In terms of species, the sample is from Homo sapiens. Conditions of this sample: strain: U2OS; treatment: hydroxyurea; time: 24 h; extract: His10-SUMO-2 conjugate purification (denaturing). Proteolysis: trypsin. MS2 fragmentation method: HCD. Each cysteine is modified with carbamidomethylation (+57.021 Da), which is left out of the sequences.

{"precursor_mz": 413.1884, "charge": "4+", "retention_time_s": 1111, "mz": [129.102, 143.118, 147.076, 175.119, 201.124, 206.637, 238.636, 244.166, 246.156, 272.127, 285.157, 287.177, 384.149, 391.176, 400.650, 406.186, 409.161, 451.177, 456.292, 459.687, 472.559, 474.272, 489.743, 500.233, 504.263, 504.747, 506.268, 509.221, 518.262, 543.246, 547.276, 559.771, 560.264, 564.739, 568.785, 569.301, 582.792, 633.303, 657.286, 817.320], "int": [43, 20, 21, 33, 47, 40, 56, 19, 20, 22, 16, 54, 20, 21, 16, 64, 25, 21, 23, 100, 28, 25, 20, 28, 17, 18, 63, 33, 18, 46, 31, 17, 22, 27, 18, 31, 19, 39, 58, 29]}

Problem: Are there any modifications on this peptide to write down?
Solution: Yes, modified as follows: oxidation on M2.

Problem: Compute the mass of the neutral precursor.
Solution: Applying (m/z − 1.00728) × 4 yields 1648.724 Da.

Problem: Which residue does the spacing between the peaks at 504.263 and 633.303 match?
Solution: The step is 129.040; glutamate (E) has residue mass 129.043 and matches it.

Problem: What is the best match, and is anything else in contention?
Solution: SM(+15.99)RIEVTCNHCAR
Conf.: secure, 99%
Runners-up: none close

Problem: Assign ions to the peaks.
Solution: 175.119: y1, 246.156: y2, 406.186: y3, 543.246: y4, 272.127: y4²⁺, 657.286: y5, 817.320: y6, 409.161: y6²⁺, 459.687: y7²⁺, 509.221: y8²⁺, 472.559: y11³⁺, 391.176: b3, 504.263: b4, 633.303: b5, 400.650: y6-NH3²⁺, 451.177: y7-NH3²⁺, 564.739: y9-H2O²⁺, 569.301: b5-CH4SO, 201.124: internal VT

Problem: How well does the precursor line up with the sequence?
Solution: The theoretical value, m/z 413.1881, yields a relative error of +0.8 ppm.

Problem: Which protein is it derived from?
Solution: Zinc finger protein 687 (ZNF687, Q8N1G0), residues 556 to 568.

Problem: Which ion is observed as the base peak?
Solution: The signal at m/z 459.687 corresponds to y7²⁺, namely the last 7 residues (TCNHCAR), charge 2+.

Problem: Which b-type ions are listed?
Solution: b3, b4 and b5.